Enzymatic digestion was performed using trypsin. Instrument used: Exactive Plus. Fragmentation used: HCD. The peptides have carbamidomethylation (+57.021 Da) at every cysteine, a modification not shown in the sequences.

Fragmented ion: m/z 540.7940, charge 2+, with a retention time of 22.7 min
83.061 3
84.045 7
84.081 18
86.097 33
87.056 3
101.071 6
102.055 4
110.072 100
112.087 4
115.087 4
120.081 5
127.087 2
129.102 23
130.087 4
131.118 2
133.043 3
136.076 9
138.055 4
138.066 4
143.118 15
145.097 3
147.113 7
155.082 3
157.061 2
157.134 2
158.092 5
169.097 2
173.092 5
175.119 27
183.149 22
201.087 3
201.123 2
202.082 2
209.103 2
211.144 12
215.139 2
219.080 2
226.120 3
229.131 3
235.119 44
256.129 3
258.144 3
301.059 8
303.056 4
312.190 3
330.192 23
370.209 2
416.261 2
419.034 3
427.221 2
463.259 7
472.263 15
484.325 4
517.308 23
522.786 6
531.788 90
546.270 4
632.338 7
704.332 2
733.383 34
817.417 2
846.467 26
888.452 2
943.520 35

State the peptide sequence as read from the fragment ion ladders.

The precursor has m/z 540.7940 and charge 2+, which gives a neutral mass of 1079.573 Da.

y series read C-terminus first; origin at water plus a proton (19.018):
y1 175.119: +156.101 = R
y ion 416.261: +241.142 = a gap consistent with L/I + Q
y ion 517.308: +101.047 = T
y ion 632.338: +115.030 = D
y ion 733.383: +101.045 = T
y ion 846.467: +113.084 = L/I
y ion 943.520: +97.053 = P
The whole peptide (MH+) lies 137.06 above the last y ion, matching H

Together the steps give HPLTDT[241.142 Da]R, with each open stretch written as its mass. Mass does not tell L from I, so L stands for either.

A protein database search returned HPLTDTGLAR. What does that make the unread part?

GLA accounts for the 241.142 gap (calc. 241.143).
Calculated mass 1079.572 Da; observed 1079.573 Da.

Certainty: 0.99
Assignments: imm L/I at 86.097 | imm H at 110.072 | imm R-NH3 at 112.087 | y1-NH3 at 158.092 | y1 at 175.119 | internal-PL-CO at 183.149 | internal-PL at 211.144 | internal-LT at 215.139 | y2-NH3 at 229.131 | b2 at 235.119 | internal-PLT at 312.190 | b3-H2O at 330.192 | y4 at 416.261 | internal-PLTD at 427.221 | y9-H2O^2 at 463.259 | y9^2 at 472.263 | y5 at 517.308 | precursor-H2O^2 at 531.788 | b5-H2O at 546.270 | y6 at 632.338 | b7-H2O at 704.332 | y7 at 733.383 | b8-H2O at 817.417 | y8 at 846.467 | b9-H2O at 888.452 | y9 at 943.520